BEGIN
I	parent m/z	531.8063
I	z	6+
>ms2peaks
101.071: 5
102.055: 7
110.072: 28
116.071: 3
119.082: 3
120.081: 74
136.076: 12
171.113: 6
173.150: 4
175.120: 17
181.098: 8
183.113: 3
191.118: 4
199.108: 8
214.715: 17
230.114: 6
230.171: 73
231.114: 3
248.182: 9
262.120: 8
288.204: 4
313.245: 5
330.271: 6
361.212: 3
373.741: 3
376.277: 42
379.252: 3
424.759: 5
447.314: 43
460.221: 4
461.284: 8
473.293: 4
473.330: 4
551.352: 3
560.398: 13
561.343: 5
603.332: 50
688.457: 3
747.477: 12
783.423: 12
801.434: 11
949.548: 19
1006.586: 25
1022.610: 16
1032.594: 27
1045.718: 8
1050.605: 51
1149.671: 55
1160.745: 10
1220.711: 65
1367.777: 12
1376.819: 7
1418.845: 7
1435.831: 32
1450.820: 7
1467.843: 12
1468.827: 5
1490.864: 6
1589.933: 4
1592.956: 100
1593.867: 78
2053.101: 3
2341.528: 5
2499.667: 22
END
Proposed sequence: [+229.1629]-K[+229.1629]TC[+57.0215]TTVAFTQVNSEDK[+229.1629]GALAK[+229.1629]
Certainty: 99%
PTMs: a TMT 6/10/11-plex tag on the N-terminus, a TMT 6/10/11-plex tag on K1, carbamidomethylation on C3, a TMT 6/10/11-plex tag on K16 and a TMT 6/10/11-plex tag on K21; Formula: C128[13C]16H241N31[15N]4O42S; Error: +0.1 ppm; Bond coverage: 16 of 20; Protein match: Large ribosomal subunit protein eL8 (RPL7A, P62424); Protein's organism: Homo sapiens; Measured neutral mass: 3184.794 Da; Order not shown by the fragments: K1-C3, S13-E14, G17-A18
Assignments:
376.277,y1
447.314,y2
560.398,y3
688.457,y5
1045.718,y6
1160.745,y7
1376.819,y9
1490.864,y10
1589.933,y11
424.759,b3++
949.548,b4
1050.605,b5
1149.671,b6
1220.711,b7
1367.777,b8
1468.827,b9
1032.594,b5-H2O
1450.820,b9-H2O
1022.610,a5
171.113,int VA
230.114,int TQ
473.293,int DK[+229.1629]
101.071,imm(Q)
102.055,imm(E)
120.081,imm(F)
230.171,intact tag

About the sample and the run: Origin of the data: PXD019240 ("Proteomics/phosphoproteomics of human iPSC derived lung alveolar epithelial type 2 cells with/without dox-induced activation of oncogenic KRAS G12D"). In terms of species, the sample is from Homo sapiens. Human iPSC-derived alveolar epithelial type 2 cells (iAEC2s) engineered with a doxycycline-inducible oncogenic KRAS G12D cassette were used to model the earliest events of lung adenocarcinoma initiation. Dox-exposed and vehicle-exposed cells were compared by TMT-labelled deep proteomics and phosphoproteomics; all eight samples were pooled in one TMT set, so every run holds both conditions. Conditions of this sample: strain: iPSC line with NKX2-1 GFP and SFTPC tdTomato reporters; material: iPSC-derived alveolar epithelial type 2 cells; genotype: doxycycline-inducible KRAS G12D in AAVS1; extract: whole proteome; tmt mix: doxycycline vs vehicle. Protein digestion was performed with trypsin. The measurements were made on Q Exactive HF-X. Fragment peaks have been charge-reduced to 1+ wherever their charge could be determined.